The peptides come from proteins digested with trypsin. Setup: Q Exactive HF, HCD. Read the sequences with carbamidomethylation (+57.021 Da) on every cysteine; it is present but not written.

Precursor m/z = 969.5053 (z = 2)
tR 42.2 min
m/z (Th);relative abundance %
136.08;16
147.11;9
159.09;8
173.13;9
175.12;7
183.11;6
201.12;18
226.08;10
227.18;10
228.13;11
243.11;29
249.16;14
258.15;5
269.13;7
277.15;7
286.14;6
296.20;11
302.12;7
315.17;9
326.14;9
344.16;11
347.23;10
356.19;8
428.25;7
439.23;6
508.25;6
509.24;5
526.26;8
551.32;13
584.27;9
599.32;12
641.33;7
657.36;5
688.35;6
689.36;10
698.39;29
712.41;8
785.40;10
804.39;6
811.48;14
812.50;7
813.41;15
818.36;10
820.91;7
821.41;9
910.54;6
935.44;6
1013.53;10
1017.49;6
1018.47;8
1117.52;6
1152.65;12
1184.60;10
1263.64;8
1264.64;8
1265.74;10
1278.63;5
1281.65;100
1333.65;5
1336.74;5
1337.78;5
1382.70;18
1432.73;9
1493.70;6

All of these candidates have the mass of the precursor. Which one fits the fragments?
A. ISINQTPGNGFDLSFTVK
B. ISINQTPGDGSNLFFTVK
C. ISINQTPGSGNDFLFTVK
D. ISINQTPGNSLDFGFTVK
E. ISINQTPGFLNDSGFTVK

D, that is, ISINQTPGNSLDFGFTVK. b and y ion matches: 10 for A, 9 for B, 9 for C, 13 for D and 10 for E.

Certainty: 0.99
Fragment annotation: [(147.11, "y1"), (173.13, "a2"), (183.11, "b2-H2O"), (201.12, "b2"), (228.13, "internal-IN"), (243.11, "internal-NQ"), (269.13, "internal-PGN"), (296.20, "b3-H2O"), (326.14, "internal-NQT-H2O"), (344.16, "internal-NQT"), (347.23, "y3"), (356.19, "internal-INQ"), (428.25, "b4"), (551.32, "y5"), (584.27, "internal-PGNSLD"), (641.33, "y12++"), (657.36, "b6"), (698.39, "y6"), (804.39, "y15-NH3++"), (813.41, "y7"), (1013.53, "y9"), (1184.60, "y11"), (1263.64, "y12-H2O"), (1264.64, "y12-H2O isotope"), (1281.65, "y12"), (1382.70, "y13")]